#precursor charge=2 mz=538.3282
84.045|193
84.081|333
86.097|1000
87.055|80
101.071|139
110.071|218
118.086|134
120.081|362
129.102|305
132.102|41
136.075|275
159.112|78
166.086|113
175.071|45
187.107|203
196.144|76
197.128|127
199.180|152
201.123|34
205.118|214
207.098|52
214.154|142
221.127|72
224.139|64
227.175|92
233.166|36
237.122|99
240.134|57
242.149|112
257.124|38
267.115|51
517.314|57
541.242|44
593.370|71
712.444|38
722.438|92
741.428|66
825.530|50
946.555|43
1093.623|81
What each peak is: immonium Q-NH3 84.045; immonium K-NH3 84.081; immonium L/I 86.097; a1 101.071; y1 118.086; immonium F 120.081; y2-H2O 187.107; int(LI-CO) 199.180; int(IS) 201.123; y2 205.118; a2 214.154; b2-H2O 224.139; int(LI) 227.175; b2 242.149; int(IQKF) 517.314; y5 593.370; b6-NH3 741.428
Top hit: QLIQKFISV
Conf.: very high
Calculated mass: 1074.6437 Da | Matched intensity: 61% | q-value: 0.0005 | Species: Homo sapiens | Neutral mass: 1074.642 Da

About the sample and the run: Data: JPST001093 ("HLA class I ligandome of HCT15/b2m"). The origin of the sample is Homo sapiens. Immunopeptidomics study profiling the HLA class I ligandome (peptides presented by HLA class I) of the colorectal cancer cell line HCT15 carrying beta-2-microglobulin (HCT15/b2m). HLA class I complexes were immunoprecipitated with the W6/32 antibody and the eluted peptides analysed by LC-MS/MS; a single run is deposited. HLA class I complexes immunoprecipitated from cells with W6/32 antibody; bound peptides eluted and analysed by LC-MS/MS on a Q Exactive. Undigested sample; no protease applied. MS/MS acquired on Q Exactive.